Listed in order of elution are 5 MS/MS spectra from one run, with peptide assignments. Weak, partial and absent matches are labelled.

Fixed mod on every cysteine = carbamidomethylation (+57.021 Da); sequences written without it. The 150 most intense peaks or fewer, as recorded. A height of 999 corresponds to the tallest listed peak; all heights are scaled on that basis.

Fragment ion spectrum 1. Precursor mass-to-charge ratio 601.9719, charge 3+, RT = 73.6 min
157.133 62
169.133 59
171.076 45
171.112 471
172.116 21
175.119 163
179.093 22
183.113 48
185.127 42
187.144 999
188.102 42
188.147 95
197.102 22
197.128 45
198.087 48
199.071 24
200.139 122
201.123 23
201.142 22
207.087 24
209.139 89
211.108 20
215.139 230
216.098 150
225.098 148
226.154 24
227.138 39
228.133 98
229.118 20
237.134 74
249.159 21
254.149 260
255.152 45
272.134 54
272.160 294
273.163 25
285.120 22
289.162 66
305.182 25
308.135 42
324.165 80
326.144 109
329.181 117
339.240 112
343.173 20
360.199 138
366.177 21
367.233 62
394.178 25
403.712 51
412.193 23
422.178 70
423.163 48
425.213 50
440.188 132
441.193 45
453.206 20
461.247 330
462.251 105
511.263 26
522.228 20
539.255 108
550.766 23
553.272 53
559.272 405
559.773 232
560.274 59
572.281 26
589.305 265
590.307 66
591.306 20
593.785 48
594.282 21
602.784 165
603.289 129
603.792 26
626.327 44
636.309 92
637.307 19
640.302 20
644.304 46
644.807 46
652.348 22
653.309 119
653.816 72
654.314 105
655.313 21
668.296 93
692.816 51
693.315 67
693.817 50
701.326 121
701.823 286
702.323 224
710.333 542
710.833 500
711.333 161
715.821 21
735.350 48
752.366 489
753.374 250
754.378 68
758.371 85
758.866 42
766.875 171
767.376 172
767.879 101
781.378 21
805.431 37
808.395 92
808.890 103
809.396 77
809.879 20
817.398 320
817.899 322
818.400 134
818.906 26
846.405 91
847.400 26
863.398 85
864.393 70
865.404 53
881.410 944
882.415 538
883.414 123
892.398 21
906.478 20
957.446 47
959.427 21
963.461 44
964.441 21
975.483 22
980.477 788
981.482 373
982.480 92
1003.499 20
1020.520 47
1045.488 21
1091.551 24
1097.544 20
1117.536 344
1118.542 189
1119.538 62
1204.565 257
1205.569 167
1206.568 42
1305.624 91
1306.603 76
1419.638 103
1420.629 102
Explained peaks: 171.112 b2, 172.116 b2 isotope, 175.119 y1, 188.102 y3 2+, 254.149 b3-H2O, 255.152 b3-H2O isotope, 272.160 b3, 273.163 b3 isotope, 329.181 int(TIN), 366.177 int(HVE), 367.233 b4-H2O, 440.188 y7-H2O 2+, 593.785 y10-H2O 2+, 594.282 y10-H2O 2+ isotope, 644.304 y11-H2O 2+, 644.807 y11-NH3 2+, 653.309 y11 2+, 653.816 y11 2+ isotope, 654.314 y11 2+ 2nd isotope, 701.326 y12-H2O 2+, 701.823 y12-NH3 2+, 702.323 y12-NH3 2+ isotope, 710.333 y12 2+, 710.833 y12 2+ isotope, 711.333 y12 2+ 2nd isotope, 758.371 y13-NH3 2+, 758.866 y13-NH3 2+ isotope, 766.875 y13 2+, 767.376 y13 2+ isotope, 767.879 y13 2+ 2nd isotope, 808.395 y14-H2O 2+, 808.890 y14-NH3 2+, 809.396 y14-NH3 2+ isotope, 817.398 y14 2+, 817.899 y14 2+ isotope, 818.400 y14 2+ 2nd isotope, 818.906 y14 2+ 3rd isotope, 1204.565 y10, 1205.569 y10 isotope, 1206.568 y10 2nd isotope, 1305.624 y11, 1419.638 y12, 1420.629 y12 isotope
Peptide: GITINTAHVEYETAD(+14.02)R (confidence 15%) / GITINTAHVE(+14.02)YETADR (confidence 10%) / GITINTAHVEYE(+14.02)TADR (confidence 10%)
The fragments leave the site open.

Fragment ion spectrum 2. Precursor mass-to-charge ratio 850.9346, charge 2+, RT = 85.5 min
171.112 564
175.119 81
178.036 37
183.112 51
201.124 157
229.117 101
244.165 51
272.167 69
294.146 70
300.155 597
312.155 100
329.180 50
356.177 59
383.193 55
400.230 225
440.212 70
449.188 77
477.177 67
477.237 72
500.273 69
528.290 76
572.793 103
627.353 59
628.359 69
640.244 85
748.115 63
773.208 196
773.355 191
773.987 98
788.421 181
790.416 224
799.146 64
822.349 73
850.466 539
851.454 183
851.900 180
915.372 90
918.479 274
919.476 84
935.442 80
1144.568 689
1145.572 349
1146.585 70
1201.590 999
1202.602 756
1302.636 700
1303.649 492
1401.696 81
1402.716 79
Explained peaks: 175.119 y1, 183.112 int(LS-H2O), 201.124 int(LS), 229.117 int(EV), 272.167 y2, 300.155 b3, 329.180 int(GKE(+14.02)), 400.230 y4, 500.273 b5, 572.793 y10 2+, 1144.568 y10, 1145.572 y10 isotope, 1146.585 y10 2nd isotope, 1201.590 y11, 1202.602 y11 isotope, 1401.696 y13
Peptide: AEVLSGKE(+14.02)SAWEAGPR (confidence 15%) / AEVLSGKESAWE(+14.02)AGPR (confidence 15%) / AEVLSGK(+14.02)ESAWEAGPR (confidence 10%)
The fragments leave the site open.

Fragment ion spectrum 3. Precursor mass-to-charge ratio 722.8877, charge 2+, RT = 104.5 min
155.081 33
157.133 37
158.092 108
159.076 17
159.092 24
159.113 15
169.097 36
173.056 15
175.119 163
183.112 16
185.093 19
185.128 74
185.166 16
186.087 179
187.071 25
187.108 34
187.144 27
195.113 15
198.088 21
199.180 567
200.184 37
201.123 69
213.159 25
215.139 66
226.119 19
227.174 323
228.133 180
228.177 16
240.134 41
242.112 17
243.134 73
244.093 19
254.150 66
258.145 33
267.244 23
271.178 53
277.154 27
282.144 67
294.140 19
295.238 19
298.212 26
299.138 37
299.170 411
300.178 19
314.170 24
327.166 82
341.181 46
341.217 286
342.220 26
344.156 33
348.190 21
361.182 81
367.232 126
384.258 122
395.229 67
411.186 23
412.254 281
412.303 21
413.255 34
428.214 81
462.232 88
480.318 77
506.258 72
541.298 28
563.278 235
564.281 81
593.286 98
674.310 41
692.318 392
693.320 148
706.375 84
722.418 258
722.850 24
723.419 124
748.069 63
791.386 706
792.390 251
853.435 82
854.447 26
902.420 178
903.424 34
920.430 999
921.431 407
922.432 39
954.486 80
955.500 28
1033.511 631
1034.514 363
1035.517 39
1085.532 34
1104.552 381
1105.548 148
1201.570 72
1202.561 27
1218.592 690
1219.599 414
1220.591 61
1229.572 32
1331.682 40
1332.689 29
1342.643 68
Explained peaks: none
Peptide: none found

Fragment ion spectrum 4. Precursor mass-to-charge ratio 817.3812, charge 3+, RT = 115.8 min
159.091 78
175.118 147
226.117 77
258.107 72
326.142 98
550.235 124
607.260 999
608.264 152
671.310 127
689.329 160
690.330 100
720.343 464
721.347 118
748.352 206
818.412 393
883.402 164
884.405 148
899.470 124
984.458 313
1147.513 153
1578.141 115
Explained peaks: 175.118 y1, 326.142 b3, 550.235 y5, 607.260 y6, 608.264 y6 isotope, 671.310 b6-H2O, 689.329 b6, 690.330 b6 isotope, 720.343 y7, 721.347 y7 isotope, 883.402 y8, 884.405 y8 isotope, 899.470 b8, 984.458 y9, 1147.513 y10
Peptide: TSHVYTPIDSTTYTYLGTGGCR (confidence 90%)
Bond coverage: 10 of 21
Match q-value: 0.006
Specificity: one end was not made by the enzyme
Stretches of unproven order: T1-H3, V4-T6, P7-I8, D9-T12, T18-C21

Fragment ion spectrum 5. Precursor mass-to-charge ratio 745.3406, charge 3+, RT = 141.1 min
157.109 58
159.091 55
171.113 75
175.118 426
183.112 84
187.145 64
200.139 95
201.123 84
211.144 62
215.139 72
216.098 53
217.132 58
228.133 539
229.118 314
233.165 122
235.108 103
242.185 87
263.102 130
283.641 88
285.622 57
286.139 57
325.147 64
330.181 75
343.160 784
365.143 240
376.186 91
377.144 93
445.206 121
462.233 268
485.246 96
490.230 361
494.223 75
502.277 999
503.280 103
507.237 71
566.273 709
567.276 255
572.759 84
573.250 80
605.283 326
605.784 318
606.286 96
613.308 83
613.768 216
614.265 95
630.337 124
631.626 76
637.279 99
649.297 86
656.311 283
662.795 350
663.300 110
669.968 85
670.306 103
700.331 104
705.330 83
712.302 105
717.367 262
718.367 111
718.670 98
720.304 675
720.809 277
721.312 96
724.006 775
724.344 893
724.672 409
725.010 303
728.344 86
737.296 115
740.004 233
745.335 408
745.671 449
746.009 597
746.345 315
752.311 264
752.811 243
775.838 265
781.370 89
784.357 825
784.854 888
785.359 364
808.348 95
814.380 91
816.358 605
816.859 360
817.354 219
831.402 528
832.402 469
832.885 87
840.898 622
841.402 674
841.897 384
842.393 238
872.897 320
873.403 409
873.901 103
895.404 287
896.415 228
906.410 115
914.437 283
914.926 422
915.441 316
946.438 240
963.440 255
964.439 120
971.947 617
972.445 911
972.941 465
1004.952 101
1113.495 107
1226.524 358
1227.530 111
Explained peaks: 157.109 y1-H2O, 175.118 y1, 200.139 a3, 228.133 b3, 283.641 y4 2+, 286.139 int(GLD), 325.147 b4-H2O, 343.160 b4, 376.186 int(LDF), 462.233 a5, 490.230 b5, 502.277 y4-CH4SO, 503.280 y4-CH4SO isotope, 566.273 y4, 567.276 y4 isotope, 605.283 y10-CH4SO 2+, 605.784 y10-CH4SO 2+ isotope, 606.286 y10-CH4SO 2+ 2nd isotope, 613.768 b11 2+, 614.265 b11 2+ isotope, 630.337 y5-CH4SO, 637.279 y10 2+, 717.367 y6-CH4SO, 718.367 y6-CH4SO isotope, 720.304 y12-CH4SO 2+, 720.809 y12-CH4SO 2+ isotope, 721.312 y12-CH4SO 2+ 2nd isotope, 724.006 parent-CH4SO 3+, 724.344 parent-CH4SO 3+ isotope, 752.311 y12 2+, 752.811 y12 2+ isotope, 781.370 y6, 784.357 y13-CH4SO 2+, 784.854 y13-CH4SO 2+ isotope, 785.359 y13-CH4SO 2+ 2nd isotope, 816.358 y13 2+, 816.859 y13 2+ isotope, 817.354 y13 2+ 2nd isotope, 840.898 y14-CH4SO 2+, 841.402 y14-CH4SO 2+ isotope, 841.897 y14-CH4SO 2+ 2nd isotope, 842.393 y14-CH4SO 2+ 3rd isotope, 872.897 y14 2+, 873.403 y14 2+ isotope, 873.901 y14 2+ 2nd isotope, 895.404 y7, 896.415 y7 isotope, 914.437 y15-CH4SO 2+, 946.438 y15 2+, 1226.524 b11, 1227.530 b11 isotope
Peptide: GGLDFLKDDENINSQPFM(+15.99)R, carrying a sodium ion in place of a proton (+21.982 Da) at an undetermined site (confidence 75%) / GGLDFLKDDENINSQP(+15.99)FMR with a sodium ion in place of a proton (+21.982 Da); the site is not settled (confidence 10%)
The fragments leave the site open.

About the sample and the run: Sample details: organism: marine phytoplankton community (marine metagenome); material: seawater particulate biomass on GFF filter; setting: coastal Antarctic surface ocean, shipboard incubation; treatment: unamended control. The protease here was trypsin. MS used: Orbitrap Fusion.